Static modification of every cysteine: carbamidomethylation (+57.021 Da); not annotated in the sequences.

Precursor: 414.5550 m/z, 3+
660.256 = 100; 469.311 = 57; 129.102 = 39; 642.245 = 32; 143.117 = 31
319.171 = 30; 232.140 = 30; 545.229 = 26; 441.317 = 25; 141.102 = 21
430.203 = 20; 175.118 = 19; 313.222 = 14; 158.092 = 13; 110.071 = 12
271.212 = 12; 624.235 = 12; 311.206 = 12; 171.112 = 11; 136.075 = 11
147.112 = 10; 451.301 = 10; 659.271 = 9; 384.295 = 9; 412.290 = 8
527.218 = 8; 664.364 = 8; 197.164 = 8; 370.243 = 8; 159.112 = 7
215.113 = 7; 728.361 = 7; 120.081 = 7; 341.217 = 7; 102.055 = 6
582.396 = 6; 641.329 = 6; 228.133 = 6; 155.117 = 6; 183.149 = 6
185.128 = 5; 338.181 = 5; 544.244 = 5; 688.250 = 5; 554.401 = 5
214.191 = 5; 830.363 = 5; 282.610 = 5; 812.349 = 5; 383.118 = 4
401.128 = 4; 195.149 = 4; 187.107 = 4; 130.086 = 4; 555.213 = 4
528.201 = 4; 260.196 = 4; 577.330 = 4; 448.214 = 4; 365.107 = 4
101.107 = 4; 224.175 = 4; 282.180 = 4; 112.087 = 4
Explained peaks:
* 175.118 = y1 +R
* 232.140 = y2 +G
* 319.171 = y3 +S
* 448.214 = y4 +E
* 545.229 = y5 +N[-17.0265]
* 660.256 = y6 +D
* 830.363 = y8 +GI
* 313.222 = b3 +KIA
* 412.290 = b4 +V
* 469.311 = b5 +G
* 582.396 = b6 +I
* 158.092 = y1-NH3
* 215.113 = y2-NH3
* 430.203 = y4-H2O
* 527.218 = y5-H2O
* 528.201 = y5-NH3
* 642.245 = y6-H2O
* 812.349 = y8-H2O
* 224.175 = b2-H2O
* 451.301 = b5-H2O
* 101.107 = a1
* 214.191 = a2
* 384.295 = a4
* 441.317 = a5
* 554.401 = a6
* 143.117 = int AV-CO
* 171.112 = int AV
* 185.128 = int IA
* 228.133 = int AVG
* 341.217 = int IAVG
* 102.055 = imm. E
* 112.087 = imm. R-NH3
Best match: KIAVGIDN[-17.0265]ESGR - leaning, 75%; else other - doubtful, 25%
Observed mass: 1240.643 Da

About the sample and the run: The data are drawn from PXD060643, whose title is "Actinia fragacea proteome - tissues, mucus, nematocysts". organism=Actinia fragacea. Sample conditions: material: nematocysts; extract: SDT buffer protein extract, trypsin digest. Digestion: trypsin. For these measurements the instrument was Q Exactive HF.